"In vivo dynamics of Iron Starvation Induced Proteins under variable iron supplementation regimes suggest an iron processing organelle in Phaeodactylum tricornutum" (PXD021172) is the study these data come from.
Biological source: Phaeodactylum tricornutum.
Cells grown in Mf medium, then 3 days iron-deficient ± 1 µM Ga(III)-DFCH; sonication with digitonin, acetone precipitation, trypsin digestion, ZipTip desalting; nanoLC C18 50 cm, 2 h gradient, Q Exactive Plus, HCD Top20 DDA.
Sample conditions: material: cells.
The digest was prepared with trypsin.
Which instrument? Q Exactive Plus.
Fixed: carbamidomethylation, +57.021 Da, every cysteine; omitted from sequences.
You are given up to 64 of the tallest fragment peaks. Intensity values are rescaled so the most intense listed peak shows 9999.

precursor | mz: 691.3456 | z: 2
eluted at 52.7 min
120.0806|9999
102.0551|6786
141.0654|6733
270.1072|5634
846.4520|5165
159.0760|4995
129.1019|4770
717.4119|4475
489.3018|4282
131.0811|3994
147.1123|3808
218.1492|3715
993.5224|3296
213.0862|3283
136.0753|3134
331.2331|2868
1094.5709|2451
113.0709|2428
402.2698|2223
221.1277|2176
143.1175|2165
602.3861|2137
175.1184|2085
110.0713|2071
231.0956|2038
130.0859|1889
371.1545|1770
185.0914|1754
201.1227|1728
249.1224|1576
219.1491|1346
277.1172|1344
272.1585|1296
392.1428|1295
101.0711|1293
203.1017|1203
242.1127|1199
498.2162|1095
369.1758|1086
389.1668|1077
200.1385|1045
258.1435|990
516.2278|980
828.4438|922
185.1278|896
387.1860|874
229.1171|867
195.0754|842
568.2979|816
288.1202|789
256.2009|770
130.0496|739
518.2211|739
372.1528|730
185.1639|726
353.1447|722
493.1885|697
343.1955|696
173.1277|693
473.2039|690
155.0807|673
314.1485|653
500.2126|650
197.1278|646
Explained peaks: 147.1123 y1 +K | 218.1492 y2 +A | 331.2331 y3 +L | 402.2698 y4 +A | 489.3018 y5 +S | 602.3861 y6 +I | 717.4119 y7 +D | 846.4520 y8 +E | 993.5224 y9 +F | 1094.5709 y10 +T | 159.0760 b2 +GT | 288.1202 b3 +E | 389.1668 b4 +T | 129.1019 y1-18 | 130.0859 y1-17 | 200.1385 y2-18 | 201.1227 y2-17 | 828.4438 y8-18 | 141.0654 b2-18 | 270.1072 b3-18 | 371.1545 b4-18 | 518.2211 b5-18 | 131.0811 a2 | 185.1278 int AL | 203.1017 int TE-28 | 213.0862 int TE-18 | 221.1277 int TF-28 | 229.1171 int DI | 231.0956 int TE | 249.1224 int TF | 272.1585 int ISA | 277.1172 int FE | 343.1955 int SALA | 387.1860 int DISA | 392.1428 int FED | 493.1885 int TFED | 102.0551 immonium E | 120.0806 immonium F
Likeliest peptide: GTETFEDISALAK
Estimated probability: 99%
Mods: none
Molecular formula: C60H96N14O23
Intensity explained: 77%
Bonds covered: 11 of 12
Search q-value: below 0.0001
Protein: Uncharacterized protein (PTTT1_LOCUS42390, A0A8J9T3K4)
Position in protein: 186-198
Organism: Phaeodactylum tricornutum
Precursor neutral mass: 1380.677 Da